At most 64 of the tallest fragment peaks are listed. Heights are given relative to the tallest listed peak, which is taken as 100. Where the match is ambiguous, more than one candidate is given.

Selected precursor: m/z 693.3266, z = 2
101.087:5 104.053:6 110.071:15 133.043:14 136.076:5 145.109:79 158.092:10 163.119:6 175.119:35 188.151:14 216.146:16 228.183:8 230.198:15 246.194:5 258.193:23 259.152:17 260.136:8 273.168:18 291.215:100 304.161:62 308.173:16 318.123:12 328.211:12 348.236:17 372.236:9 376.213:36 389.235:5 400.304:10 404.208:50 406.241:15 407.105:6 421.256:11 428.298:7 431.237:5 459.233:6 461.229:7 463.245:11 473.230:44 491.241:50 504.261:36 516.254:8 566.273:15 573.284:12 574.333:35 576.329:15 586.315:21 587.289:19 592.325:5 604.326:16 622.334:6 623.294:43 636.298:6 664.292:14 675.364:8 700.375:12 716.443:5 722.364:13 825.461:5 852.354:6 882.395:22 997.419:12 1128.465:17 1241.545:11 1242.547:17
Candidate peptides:
1. [iTRAQ4plex]-IMDC[Carbamidomethyl]VGC[Carbamidomethyl]DK[iTRAQ4plex] - 0.99
Chemical formula: C50[13C]6H96N14[15N]2O18S3
Theoretical neutral mass: 1384.6393 Da
Precursor mass error: -0.4 ppm
Matched intensity: 38%
Backbone bonds with an ion: 8 of 8
Residues the ladder does not order: none
Identified fragments:
ion	m/z
y1	291.215
intact tag	145.109
y4	623.294
b3	504.261
b1	258.193
y6	882.395
y8	1128.465
y2	406.241
y3	566.273
a1	230.198
b4	664.292
Imm-C(cam)	133.043
y5	722.364
y7	997.419
Imm-M	104.053
a4	636.298
MDC[Carbamidomethyl] internal	407.105
b2	389.235

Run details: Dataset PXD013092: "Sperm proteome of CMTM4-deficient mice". The sample was sourced from Mus musculus. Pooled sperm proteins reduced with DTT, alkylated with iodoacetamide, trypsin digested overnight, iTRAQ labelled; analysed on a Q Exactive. Digest: trypsin. Instrument of acquisition: Q Exactive.